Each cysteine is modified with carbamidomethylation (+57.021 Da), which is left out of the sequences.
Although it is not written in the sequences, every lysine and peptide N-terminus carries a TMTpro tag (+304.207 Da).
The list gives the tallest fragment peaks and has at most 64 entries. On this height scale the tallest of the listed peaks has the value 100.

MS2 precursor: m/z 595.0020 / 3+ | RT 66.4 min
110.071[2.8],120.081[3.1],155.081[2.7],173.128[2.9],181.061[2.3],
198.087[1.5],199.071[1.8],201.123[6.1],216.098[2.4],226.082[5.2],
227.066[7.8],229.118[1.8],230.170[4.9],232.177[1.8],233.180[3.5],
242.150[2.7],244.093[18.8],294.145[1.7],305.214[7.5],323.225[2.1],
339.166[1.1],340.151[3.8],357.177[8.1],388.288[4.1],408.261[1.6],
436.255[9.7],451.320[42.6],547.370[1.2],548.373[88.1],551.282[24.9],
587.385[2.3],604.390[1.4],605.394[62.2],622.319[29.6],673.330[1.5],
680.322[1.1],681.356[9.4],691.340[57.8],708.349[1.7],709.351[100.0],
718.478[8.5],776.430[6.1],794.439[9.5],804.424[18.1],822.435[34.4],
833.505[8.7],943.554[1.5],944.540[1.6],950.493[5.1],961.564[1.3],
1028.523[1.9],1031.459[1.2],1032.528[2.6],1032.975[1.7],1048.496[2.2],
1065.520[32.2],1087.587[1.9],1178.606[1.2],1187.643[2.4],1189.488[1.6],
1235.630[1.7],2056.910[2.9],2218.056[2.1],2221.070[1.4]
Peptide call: MDASIQDLGPK (very strong, 99%)
Mods: only the fixed ones
Chemical formula: C65[13C]14H133N15[15N]4O24S
Share of listed intensity explained: 88%
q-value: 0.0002
Protein match: TBC1 domain family member 24 (Tbc1d24, A0A0G2K5B0)
Residues: 15-25
Taxon: Rattus norvegicus
Order taken from the database: none
Identified fragments:
110.071[2.8] [?],120.081[3.1] [?],155.081[2.7] [GP internal],173.128[2.9] [SI-28 internal],181.061[2.3] [?],
198.087[1.5] [?],199.071[1.8] [?],201.123[6.1] [SI internal],216.098[2.4] [QD-28 internal],226.082[5.2] [?],
227.066[7.8] [?],229.118[1.8] [DL internal],230.170[4.9] [?],232.177[1.8] [?],233.180[3.5] [?],
242.150[2.7] [IQ internal],244.093[18.8] [QD internal],294.145[1.7] [?],305.214[7.5] [intact tag],323.225[2.1] [?],
339.166[1.1] [?],340.151[3.8] [?],357.177[8.1] [IQD internal],388.288[4.1] [?],408.261[1.6] [a1],
436.255[9.7] [b1],451.320[42.6] [y1],547.370[1.2] [?],548.373[88.1] [y2],551.282[24.9] [b2],
587.385[2.3] [y3-18],604.390[1.4] [?],605.394[62.2] [y3],622.319[29.6] [b3],673.330[1.5] [?],
680.322[1.1] [?],681.356[9.4] [a4],691.340[57.8] [b4-18],708.349[1.7] [?],709.351[100.0] [b4],
718.478[8.5] [y4],776.430[6.1] [?],794.439[9.5] [a5],804.424[18.1] [b5-18],822.435[34.4] [b5],
833.505[8.7] [y5],943.554[1.5] [y6-18],944.540[1.6] [y6-17],950.493[5.1] [b6],961.564[1.3] [y6],
1028.523[1.9] [?],1031.459[1.2] [?],1032.528[2.6] [?],1032.975[1.7] [?],1048.496[2.2] [b7-17],
1065.520[32.2] [b7],1087.587[1.9] [?],1178.606[1.2] [b8],1187.643[2.4] [?],1189.488[1.6] [?],
1235.630[1.7] [b9],2056.910[2.9] [?],2218.056[2.1] [?],2221.070[1.4] [?]

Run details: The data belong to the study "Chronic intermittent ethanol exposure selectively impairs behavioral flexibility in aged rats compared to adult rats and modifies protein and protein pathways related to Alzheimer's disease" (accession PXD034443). This one is from Rattus norvegicus. Conditions of this sample: material: hippocampus; time: aged (70 weeks old at start); tmt mix: ethanol gavage and water gavage rats; fraction: 1. Enzyme used for proteolysis: trypsin. Instrument | Q Exactive HF.